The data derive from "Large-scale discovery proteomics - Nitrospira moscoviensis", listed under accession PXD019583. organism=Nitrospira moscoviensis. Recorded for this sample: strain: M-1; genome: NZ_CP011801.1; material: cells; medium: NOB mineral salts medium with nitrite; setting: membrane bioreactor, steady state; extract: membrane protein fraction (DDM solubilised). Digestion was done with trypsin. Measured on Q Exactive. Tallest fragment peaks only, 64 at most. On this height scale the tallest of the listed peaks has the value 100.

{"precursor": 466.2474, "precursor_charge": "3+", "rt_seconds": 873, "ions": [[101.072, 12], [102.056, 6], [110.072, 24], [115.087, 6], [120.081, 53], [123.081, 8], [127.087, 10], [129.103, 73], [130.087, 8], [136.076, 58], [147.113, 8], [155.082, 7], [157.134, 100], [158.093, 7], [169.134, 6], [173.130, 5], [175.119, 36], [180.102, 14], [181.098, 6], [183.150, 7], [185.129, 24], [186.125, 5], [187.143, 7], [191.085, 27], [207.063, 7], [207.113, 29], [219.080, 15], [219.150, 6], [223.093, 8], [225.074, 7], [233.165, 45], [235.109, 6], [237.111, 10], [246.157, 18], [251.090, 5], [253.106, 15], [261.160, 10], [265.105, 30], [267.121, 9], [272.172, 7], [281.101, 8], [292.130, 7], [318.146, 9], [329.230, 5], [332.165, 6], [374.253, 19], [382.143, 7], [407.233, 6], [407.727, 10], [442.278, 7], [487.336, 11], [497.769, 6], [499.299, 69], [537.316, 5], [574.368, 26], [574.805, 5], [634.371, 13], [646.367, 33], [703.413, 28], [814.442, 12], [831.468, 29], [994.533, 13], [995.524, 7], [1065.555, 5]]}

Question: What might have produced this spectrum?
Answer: ALM[Oxidation]AYQESLKAR [secure]

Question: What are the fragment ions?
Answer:
175.119: y1+
246.157: y2+
374.253: y3+
487.336: y4+
574.368: y5+
703.413: y6+
831.468: y7+
994.533: y8+
497.769: y8++
185.129: b2+
332.165: b3+
158.093: y1-NH3+
814.442: y7-NH3+
407.233: y7-H2O++
407.727: y7-NH3++
157.134: a2+
382.143: internal-M[Oxidation]AY
101.072: Imm-Q
102.056: Imm-E
136.076: Imm-Y

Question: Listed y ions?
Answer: y1, y2, y3, y4, y5, y6, y7 and y8.